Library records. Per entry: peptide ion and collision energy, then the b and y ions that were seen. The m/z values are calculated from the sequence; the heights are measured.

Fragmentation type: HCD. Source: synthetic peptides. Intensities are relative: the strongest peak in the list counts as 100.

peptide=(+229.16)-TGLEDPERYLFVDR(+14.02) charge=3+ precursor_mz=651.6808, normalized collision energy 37
189.135	25	y(1)
304.162	1	y(2)
331.218	3	b(1)
388.239	3	b(2)
403.230	2	y(3)
491.777	6	y(7)^2
501.323	4	b(3)
550.298	4	y(4)
564.298	2	b(8)^2
604.825	100	y(9)^2
630.366	9	b(4)
662.338	2	y(10)^2
663.382	4	y(5)
702.372	2	b(10)^2
745.393	45	b(5)
775.906	2	b(11)^2
826.446	5	y(6)
882.954	4	b(13)^2

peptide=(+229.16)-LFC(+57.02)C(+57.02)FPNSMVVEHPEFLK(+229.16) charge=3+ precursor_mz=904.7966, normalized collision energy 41
343.254	36	b(1)
376.276	68	y(1)
431.765	2	y(5)^2
489.360	35	y(2)
490.323	30	b(2)
636.428	52	y(3)
650.353	29	b(3)
765.471	21	y(4)
810.384	68	b(4)
862.524	100	y(5)
957.452	94	b(5)
999.582	5	y(6)
1168.548	8	b(7)
1255.580	14	b(8)
1386.621	6	b(9)
1485.689	4	b(10)

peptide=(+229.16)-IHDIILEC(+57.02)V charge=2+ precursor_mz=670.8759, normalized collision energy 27
118.086	1	y(1)
278.117	100	y(2)
343.254	3	b(1)
354.716	36	b(4)^2
407.159	21	y(3)
411.258	71	b(5)^2
467.800	43	b(6)^2
480.313	5	b(2)
520.244	13	y(4)
532.321	71	b(7)^2
595.340	21	b(3)
612.336	31	b(8)^2
633.328	7	y(5)
708.424	39	b(4)
821.508	69	b(5)
934.592	53	b(6)
1063.635	56	b(7)

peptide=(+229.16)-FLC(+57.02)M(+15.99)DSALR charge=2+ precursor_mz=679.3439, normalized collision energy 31
175.119	34	y(1)
359.240	1	y(3)
377.239	22	b(1)
446.272	100	y(4)
490.323	16	b(2)
561.299	4	y(5)
650.353	10	b(3)
868.365	7	y(7)
912.416	35	b(5)
981.449	11	y(8)
999.448	6	b(6)
1070.485	14	b(7)
1183.569	10	b(8)

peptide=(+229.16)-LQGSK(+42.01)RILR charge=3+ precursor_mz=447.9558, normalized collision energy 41
175.119	100	y(1)
288.203	30	y(2)
343.254	63	b(1)
401.287	42	y(3)
436.277	5	y(7)^2
500.307	13	y(8)^2
527.832	4	b(7)^2
528.334	37	b(3)
615.366	22	b(4)
785.472	7	b(5)
871.547	6	y(7)

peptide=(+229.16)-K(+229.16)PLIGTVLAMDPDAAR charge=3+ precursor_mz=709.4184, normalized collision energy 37
175.119	14	y(1)
246.156	1	y(2)
294.218	8	b(1)^2
317.193	33	y(3)
342.744	2	b(2)^2
399.286	20	b(3)^2
432.220	1	y(4)
455.828	15	b(4)^2
484.339	16	b(5)^2
529.273	100	y(5)
534.863	52	b(6)^2
584.397	43	b(7)^2
587.428	15	b(1)
640.939	28	b(8)^2
644.300	4	y(6)
676.458	17	b(9)^2
741.978	1	b(10)^2
775.340	6	y(7)
797.565	3	b(3)
799.491	16	b(11)^2
846.377	13	y(8)
910.649	3	b(4)
959.461	12	y(9)
967.670	2	b(5)
1058.530	3	y(10)
1068.718	4	b(6)
1159.578	2	y(11)
1167.786	2	b(7)
1216.599	6	y(12)
1329.683	2	y(13)
1539.820	4	y(15)

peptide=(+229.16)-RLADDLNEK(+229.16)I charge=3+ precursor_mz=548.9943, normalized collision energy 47
132.102	3	y(1)
193.639	15	b(1)^2
250.181	2	b(2)^2
285.700	6	b(3)^2
343.213	58	b(4)^2
386.271	11	b(1)
400.727	100	b(5)^2
457.269	2	b(6)^2
489.360	22	y(2)
499.355	3	b(2)
514.290	10	b(7)^2
570.393	4	b(3)
578.812	2	b(8)^2
618.402	11	y(3)
685.419	12	b(4)
732.445	12	y(4)
800.446	25	b(5)
845.529	3	y(5)
913.530	2	b(6)
1027.573	4	b(7)
1156.616	2	b(8)

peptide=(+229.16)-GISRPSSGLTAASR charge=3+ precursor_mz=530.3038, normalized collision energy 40
175.119	100	y(1)
262.151	8	y(2)
287.192	14	b(1)
322.208	33	b(4)^2
333.188	11	y(3)
370.734	4	b(5)^2
400.276	36	b(2)
404.225	21	y(4)
457.766	3	b(7)^2
473.751	8	y(10)^2
486.277	25	b(8)^2
487.308	20	b(3)
505.273	48	y(5)
542.819	22	b(9)^2
551.802	3	y(11)^2
593.343	60	b(10)^2
595.318	6	y(12)^2
618.357	12	y(6)
628.862	54	b(11)^2
651.860	5	y(13)^2
664.380	26	b(12)^2
675.378	30	y(7)
707.896	29	b(13)^2
762.410	31	y(8)
849.442	32	y(9)
946.495	86	y(10)

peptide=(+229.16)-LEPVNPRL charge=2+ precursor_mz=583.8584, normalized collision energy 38
343.254	49	b(1)
385.256	30	y(3)
472.297	100	b(2)
499.299	13	y(4)
518.311	44	b(7)^2
569.350	14	b(3)
668.418	34	b(4)
695.420	76	y(6)
782.461	61	b(5)
824.462	31	y(7)

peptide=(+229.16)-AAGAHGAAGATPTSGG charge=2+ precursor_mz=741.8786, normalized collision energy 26
220.093	4	y(3)
301.207	3	b(1)
321.140	3	y(4)
418.193	100	y(5)
418.732	9	b(8)^2
429.266	2	b(3)
447.243	16	b(9)^2
482.762	32	b(10)^2
500.303	6	b(4)
519.241	16	y(6)
533.286	75	b(11)^2
581.812	5	b(12)^2
632.336	21	b(13)^2
637.362	13	b(5)
647.299	5	y(8)
675.852	11	b(14)^2
694.383	4	b(6)
704.363	11	b(15)^2
718.337	5	y(9)
765.421	15	b(7)
836.458	14	b(8)
846.395	4	y(11)
893.479	6	b(9)
964.516	23	b(10)
983.454	2	y(12)
1065.564	60	b(11)

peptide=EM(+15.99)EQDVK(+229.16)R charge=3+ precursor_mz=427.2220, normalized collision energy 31
175.119	10	y(1)
266.692	7	y(2)^2
277.085	2	b(2)
316.226	25	y(3)^2
373.740	26	y(4)^2
437.769	31	y(5)^2
502.290	100	y(6)^2
575.808	5	y(7)^2

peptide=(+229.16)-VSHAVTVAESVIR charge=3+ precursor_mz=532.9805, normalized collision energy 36
175.119	12	y(1)
277.168	100	b(3)^2
288.203	4	y(2)
312.687	70	b(4)^2
329.239	3	b(1)
362.221	16	b(5)^2
387.271	1	y(3)
412.745	12	b(6)^2
416.271	14	b(2)
462.279	1	b(7)^2
474.303	16	y(4)
497.798	2	b(8)^2
553.330	25	b(3)
603.346	13	y(5)
624.367	16	b(4)
674.383	38	y(6)
723.435	3	b(5)
773.452	16	y(7)
824.483	1	b(6)
874.499	31	y(8)
973.568	7	y(9)
1044.605	2	y(10)

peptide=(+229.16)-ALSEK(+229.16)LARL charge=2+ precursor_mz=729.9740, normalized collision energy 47
288.203	9	y(2)
301.207	100	b(1)
359.240	14	y(3)
414.291	37	b(2)
415.295	4	y(5)^2
472.324	9	y(4)
479.816	2	y(6)^2
494.316	17	b(5)^2
501.323	26	b(3)
550.858	11	b(6)^2
586.376	4	b(7)^2
630.366	32	b(4)
829.582	9	y(5)
987.624	6	b(5)
1045.657	18	y(7)
1158.741	11	y(8)

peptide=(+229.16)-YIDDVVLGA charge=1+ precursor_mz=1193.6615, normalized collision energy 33
393.234	24	b(1)
506.318	13	b(2)
621.345	28	b(3)
736.371	100	b(4)
835.440	59	b(5)
934.508	55	b(6)
1047.592	21	b(7)
1104.614	6	b(8)